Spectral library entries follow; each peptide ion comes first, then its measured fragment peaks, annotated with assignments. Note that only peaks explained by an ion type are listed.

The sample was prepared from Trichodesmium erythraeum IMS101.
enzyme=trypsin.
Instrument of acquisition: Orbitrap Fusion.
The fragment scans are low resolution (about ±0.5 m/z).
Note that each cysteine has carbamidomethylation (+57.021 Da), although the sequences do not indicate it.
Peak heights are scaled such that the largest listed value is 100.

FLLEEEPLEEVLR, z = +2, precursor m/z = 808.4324
[1355.7, 18] = y11
[1243.6, 33] = y10 iso1
[1242.6, 34] = y10
[1225.5, 8] = y10-NH3
[1224.6, 7] = y10-H2O
[1114.5, 30] = y9 iso1
[1113.5, 36] = y9
[1095.5, 7] = y9-H2O
[984.5, 26] = y8
[966.5, 8] = y8-H2O
[856.5, 67] = y7 iso1
[855.5, 100] = y7
[838.4, 6] = y7-NH3
[758.5, 5] = y6
[645.4, 10] = y5
[517.3, 6] = y4 iso1
[516.4, 14] = y4
[503.2, 4] = b4
[428.2, 5] = y7^2+
[387.2, 7] = y3
[374.2, 7] = b3
[356.2, 6] = b3-H2O
[261.1, 50] = b2
[243.1, 18] = b2-H2O
[233.2, 53] = a2
[175.1, 11] = y1
Reliability: 99%

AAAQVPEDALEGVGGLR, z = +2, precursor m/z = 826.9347
[1311.7, 6] = y13
[1212.6, 100] = y12
[1194.5, 7] = y12-H2O
[987.5, 5] = y10 iso1
[986.4, 9] = y10
[872.4, 8] = y9 iso1
[871.5, 17] = y9
[687.4, 7] = y7
[558.3, 16] = y6
[441.2, 7] = b5
[413.2, 11] = a5
[402.3, 7] = y4
[342.2, 26] = b4
[325.2, 9] = b4-NH3
[314.2, 7] = a4
[271.1, 9] = y2-NH3
[175.1, 5] = y1
[143.0, 7] = b2
Reliability: 99%

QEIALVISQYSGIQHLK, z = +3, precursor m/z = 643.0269
[1161.6, 31] = y10 iso1
[1160.6, 79] = y10
[1056.5, 26] = y9-NH3
[946.4, 44] = y8 iso1
[945.5, 87] = y8
[783.4, 33] = y7 iso1
[782.4, 100] = y7
[696.4, 25] = y6 iso1
[695.4, 58] = y6
[654.4, 42] = b6
[638.3, 26] = y5
[626.4, 24] = a6
[555.3, 22] = b5
[537.3, 65] = y9^2+ or b5-H2O
[525.3, 23] = y4
[508.3, 31] = y4-NH3
[507.2, 22] = y4-H2O
[442.2, 27] = b4
[425.2, 69] = b4-NH3 or y11^3+
[424.2, 41] = b4-H2O
[397.3, 52] = y3
[371.2, 28] = b3
[354.1, 54] = b3-NH3
[260.2, 20] = y2
[258.1, 26] = b2
[136.1, 60] = immonium Y
[129.1, 25] = y1-H2O
Reliability: 99%

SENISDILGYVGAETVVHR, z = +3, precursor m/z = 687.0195
[1301.7, 11] = y12 iso1
[1300.6, 15] = y12
[1188.6, 32] = y11 iso1
[1187.6, 50] = y11
[1131.6, 9] = y10 iso1
[1130.5, 17] = y10
[968.5, 15] = y9 iso1
[967.5, 38] = y9
[869.4, 37] = y8 iso1
[868.4, 100] = y8
[851.4, 5] = y8-NH3
[850.4, 4] = y8-H2O
[812.4, 6] = y7 iso1
[811.4, 19] = y7
[759.3, 4] = b7
[740.4, 18] = y6
[612.3, 9] = y5 iso1
[611.4, 17] = y5
[594.3, 10] = y11^2+ or y5-NH3
[510.3, 6] = y4
[484.3, 5] = y9^2+
[444.2, 4] = b4
[434.7, 4] = y8^2+
[416.2, 6] = a4
[411.2, 10] = y3
[331.1, 23] = b3
[312.2, 10] = y2
[217.1, 22] = b2
[189.1, 14] = a2
[175.1, 10] = y1
[136.1, 12] = immonium Y
Reliability: 99%

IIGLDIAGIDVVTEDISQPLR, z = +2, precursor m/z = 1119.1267
[1613.8, 63] = y15 iso1
[1612.8, 64] = y15
[1541.7, 67] = y14
[1372.7, 90] = y12 iso1
[1371.7, 100] = y12
[1256.6, 47] = y11
[1158.6, 43] = y10 iso1
[1157.5, 93] = y10
[1059.6, 47] = y9 iso1
[1058.5, 70] = y9
[957.5, 21] = y8
[829.4, 21] = y7 iso1
[828.4, 42] = y7
[753.4, 19] = b8
[714.4, 59] = y6 iso1
[713.4, 99] = y6
[600.3, 35] = y5
[583.3, 32] = y5-NH3
[513.3, 29] = y4
[512.2, 81] = b5
[484.3, 26] = a5
[385.3, 56] = y3
[368.2, 26] = y3-NH3
[284.2, 66] = b3
[227.1, 29] = b2
[199.1, 51] = a2
[175.2, 18] = y1
Reliability: 99%

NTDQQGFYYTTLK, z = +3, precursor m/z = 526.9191
[935.5, 16] = y7
[791.3, 36] = b7
[789.4, 41] = y6 iso1
[788.4, 78] = y6
[733.4, 20] = y12^2+
[644.2, 19] = b6
[626.4, 39] = y5 iso1
[625.3, 79] = y5
[463.3, 18] = y4 iso1
[462.3, 46] = y4
[459.2, 17] = b4
[444.2, 15] = y4-H2O
[441.2, 18] = b4-H2O
[361.2, 29] = y3
[343.2, 16] = y3-H2O
[260.2, 17] = y2
[216.2, 20] = b2
[147.1, 29] = y1
[136.1, 100] = immonium Y
Reliability: 99%